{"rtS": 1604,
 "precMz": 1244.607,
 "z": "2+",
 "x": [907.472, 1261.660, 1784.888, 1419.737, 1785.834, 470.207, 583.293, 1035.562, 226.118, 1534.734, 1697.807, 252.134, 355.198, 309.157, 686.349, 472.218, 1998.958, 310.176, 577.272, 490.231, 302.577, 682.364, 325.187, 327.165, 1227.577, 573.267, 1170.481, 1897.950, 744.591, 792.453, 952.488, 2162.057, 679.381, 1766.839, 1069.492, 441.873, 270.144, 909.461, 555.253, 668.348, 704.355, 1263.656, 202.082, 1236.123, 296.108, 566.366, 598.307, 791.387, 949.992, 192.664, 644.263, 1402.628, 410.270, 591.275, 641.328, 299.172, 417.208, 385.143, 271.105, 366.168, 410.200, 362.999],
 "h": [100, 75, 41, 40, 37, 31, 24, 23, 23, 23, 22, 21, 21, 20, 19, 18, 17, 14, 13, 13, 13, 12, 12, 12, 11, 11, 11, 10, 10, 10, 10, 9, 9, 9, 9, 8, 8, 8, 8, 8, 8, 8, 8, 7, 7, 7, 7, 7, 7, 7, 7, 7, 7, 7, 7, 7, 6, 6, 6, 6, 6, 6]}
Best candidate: GPATYTLSYDGTPEKPQVLC(cam)YK - almost certain, 99%
PTMs: carbamidomethylation on C20
Formula: C112H170N26O36S
Calculated mass: 2487.1992 Da
Matched intensity: 73%
Cleavages seen: 15 of 21
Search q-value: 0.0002
Source protein: SRS34A (BN1205_018330, A0A0F7V1Z5)
Residues: 102-123
Taxon: Toxoplasma gondii
Measured neutral mass: 2487.199 Da
Peaks accounted for:
226.118,b3
252.134,internal-PAT-H2O
270.144,internal-PAT
299.172,a4
309.157,b4-H2O
310.176,y2
325.187,internal-PQV
327.165,b4
355.198,internal-PEK
366.168,internal-TYT
470.207,y3
472.218,b5-H2O
490.231,b5
573.267,b6-H2O
583.293,y4
591.275,b6
679.381,internal-PEKPQV
682.364,y5
686.349,b7-H2O
704.355,b7
791.387,b8
907.472,y7
1035.562,y8
1069.492,b10
1227.577,b12
1261.660,y10
1419.737,y12
1534.734,y13
1697.807,y14
1766.839,y15-H2O
1784.888,y15
1897.950,y16
1998.958,y17
2162.057,y18

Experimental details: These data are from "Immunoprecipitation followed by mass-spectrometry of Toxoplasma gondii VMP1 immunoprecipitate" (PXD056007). Sample origin: Toxoplasma gondii RH. Recorded for this sample: strain: RH TIR1; material: tachyzoites grown in human foreskin fibroblasts; genotype: VMP1 auxin-inducible degron, HA-tagged; treatment: no auxin (IAA); time: 48 h post-infection; extract: anti-HA immunoprecipitate. The proteins were cleaved with trypsin. Precursors were fragmented using HCD; instrument: Q Exactive HF.